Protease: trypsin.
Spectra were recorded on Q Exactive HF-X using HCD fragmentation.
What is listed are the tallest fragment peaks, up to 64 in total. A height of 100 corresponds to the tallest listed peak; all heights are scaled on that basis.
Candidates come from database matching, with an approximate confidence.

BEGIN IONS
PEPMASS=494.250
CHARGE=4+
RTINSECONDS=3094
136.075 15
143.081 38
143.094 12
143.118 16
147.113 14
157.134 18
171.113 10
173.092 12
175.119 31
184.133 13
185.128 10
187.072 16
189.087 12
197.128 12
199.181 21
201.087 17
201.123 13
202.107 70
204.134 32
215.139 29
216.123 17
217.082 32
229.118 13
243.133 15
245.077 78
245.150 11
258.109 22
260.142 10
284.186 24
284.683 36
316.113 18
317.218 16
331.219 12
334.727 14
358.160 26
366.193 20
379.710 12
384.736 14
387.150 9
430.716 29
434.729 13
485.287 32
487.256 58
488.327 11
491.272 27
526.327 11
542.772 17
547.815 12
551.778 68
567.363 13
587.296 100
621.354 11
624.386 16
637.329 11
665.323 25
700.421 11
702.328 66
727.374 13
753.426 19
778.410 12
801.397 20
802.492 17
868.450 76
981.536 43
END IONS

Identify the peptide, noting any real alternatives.
KLSEEDVAEIEAEAERR
Reliability: 99%
Alternative assignments: none close

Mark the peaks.
175.119 y1 +R; 331.219 y2 +R; 366.193 y6++; 430.716 y7++ +E; 487.256 y8++ +I; 551.778 y9++ +E; 587.296 b5; 702.328 b6 +D; 801.397 b7 +V; 542.772 y9-H2O++
Another precursor seems to contribute: AADEIIDEGHIIGK (3+, m/z 494.26): 143.081 b2; 147.113 y1; 204.134 y2; 258.109 b3; 317.218 y3; 387.150 b4; 567.363 y5; 624.386 y6; 753.426 y7; 868.450 y8; 981.536 y9